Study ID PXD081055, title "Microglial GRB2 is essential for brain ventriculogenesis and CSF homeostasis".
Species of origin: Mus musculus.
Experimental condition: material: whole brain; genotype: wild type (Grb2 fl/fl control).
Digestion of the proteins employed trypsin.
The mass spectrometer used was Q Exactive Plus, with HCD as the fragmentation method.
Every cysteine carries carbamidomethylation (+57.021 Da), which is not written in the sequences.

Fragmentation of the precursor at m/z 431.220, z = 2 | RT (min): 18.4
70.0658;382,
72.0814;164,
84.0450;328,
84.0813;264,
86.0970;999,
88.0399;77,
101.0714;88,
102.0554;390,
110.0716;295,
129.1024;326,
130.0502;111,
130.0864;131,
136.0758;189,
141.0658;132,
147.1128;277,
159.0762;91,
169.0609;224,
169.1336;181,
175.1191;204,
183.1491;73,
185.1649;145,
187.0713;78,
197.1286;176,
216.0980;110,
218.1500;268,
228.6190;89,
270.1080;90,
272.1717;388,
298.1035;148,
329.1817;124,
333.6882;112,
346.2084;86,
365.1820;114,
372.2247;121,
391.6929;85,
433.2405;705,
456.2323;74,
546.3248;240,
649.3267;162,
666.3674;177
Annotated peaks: 84.0450 immonium E-H2O, 84.0813 immonium K-NH3, 86.0970 immonium L/I, 101.0714 immonium Q, 102.0554 a1, 129.1024 y1-H2O, 130.0864 y1-NH3, 147.1128 y1, 159.0762 a2, 169.0609 b2-H2O, 187.0713 b2, 216.0980 int SQ, 218.1500 y2, 298.1035 b3-H2O, 329.1817 y3-NH3, 346.2084 y3, 433.2405 y4, 546.3248 y5
Sequences that fit:
  EGELSQAK, near certain
Explained intensity: 58%
Cleavages seen: 6 of 7
Protein: A-kinase anchor protein 5 (Akap5, D3YVF0)
Protein positions: 369-376
Organism: Mus musculus
Measured neutral mass: 860.425 Da